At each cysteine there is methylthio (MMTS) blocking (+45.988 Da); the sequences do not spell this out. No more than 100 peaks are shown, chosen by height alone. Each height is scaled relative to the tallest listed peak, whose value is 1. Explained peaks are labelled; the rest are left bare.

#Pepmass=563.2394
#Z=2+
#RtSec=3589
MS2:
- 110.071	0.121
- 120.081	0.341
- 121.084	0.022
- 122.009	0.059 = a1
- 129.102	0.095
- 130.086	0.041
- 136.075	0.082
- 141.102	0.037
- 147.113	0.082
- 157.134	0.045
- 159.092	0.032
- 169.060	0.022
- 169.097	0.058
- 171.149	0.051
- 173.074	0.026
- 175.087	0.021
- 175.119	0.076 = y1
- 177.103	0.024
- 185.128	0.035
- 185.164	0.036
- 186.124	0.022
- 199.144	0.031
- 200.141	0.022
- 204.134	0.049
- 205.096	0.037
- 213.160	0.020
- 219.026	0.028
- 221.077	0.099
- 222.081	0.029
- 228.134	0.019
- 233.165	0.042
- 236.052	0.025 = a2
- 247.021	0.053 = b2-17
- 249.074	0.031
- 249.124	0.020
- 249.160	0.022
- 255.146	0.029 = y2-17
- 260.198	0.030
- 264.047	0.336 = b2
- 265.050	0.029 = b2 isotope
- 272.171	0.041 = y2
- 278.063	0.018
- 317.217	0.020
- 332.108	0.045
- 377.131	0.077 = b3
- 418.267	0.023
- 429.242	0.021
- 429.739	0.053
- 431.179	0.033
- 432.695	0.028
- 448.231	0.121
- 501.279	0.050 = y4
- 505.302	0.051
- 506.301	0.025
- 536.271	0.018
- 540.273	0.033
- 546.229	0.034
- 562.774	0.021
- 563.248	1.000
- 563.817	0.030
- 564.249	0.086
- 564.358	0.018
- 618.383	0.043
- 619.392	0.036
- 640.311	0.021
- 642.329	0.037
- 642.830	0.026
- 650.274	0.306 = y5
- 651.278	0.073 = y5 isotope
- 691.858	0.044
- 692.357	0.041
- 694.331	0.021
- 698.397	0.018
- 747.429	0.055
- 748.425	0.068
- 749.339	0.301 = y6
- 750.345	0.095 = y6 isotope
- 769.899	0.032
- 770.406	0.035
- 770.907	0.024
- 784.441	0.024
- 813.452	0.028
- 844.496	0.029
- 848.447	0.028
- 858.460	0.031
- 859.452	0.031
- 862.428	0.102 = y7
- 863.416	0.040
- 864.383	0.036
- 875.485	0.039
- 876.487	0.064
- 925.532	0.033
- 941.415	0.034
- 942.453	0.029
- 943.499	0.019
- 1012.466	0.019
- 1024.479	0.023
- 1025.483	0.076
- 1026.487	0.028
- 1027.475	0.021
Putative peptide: CNIVCTQPR - 0.99
Chemical formula: C43H76N14O13S4
Matched intensity: 27%
Bond coverage: 6 of 8
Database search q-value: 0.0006
Source protein: ATP-dependent RNA helicase DHX29 (Dhx29, D3ZHW0)
Species: Rattus norvegicus
Neutral mass: 1124.464 Da
Stretches of unproven order: C1-N2, T6-Q7
Looks chimeric with: VCQELSTLGK, 2+, precursor 562.28. Ions: 147.113: y1; 204.134: y2; 249.074: b2; 317.217: y3; 418.267: y4; 618.383: y6; 747.429: y7; 875.485: y8; 1024.479: y9

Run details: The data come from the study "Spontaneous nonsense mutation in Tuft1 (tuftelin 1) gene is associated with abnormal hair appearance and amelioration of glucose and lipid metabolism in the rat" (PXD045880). Species of origin: Rattus norvegicus. Recorded for this sample: strain: BXH6 recombinant inbred; material: liver; genotype: Tuft1 nonsense mutant. enzyme=trypsin. Spectra were recorded on Orbitrap Exploris 480 using HCD fragmentation.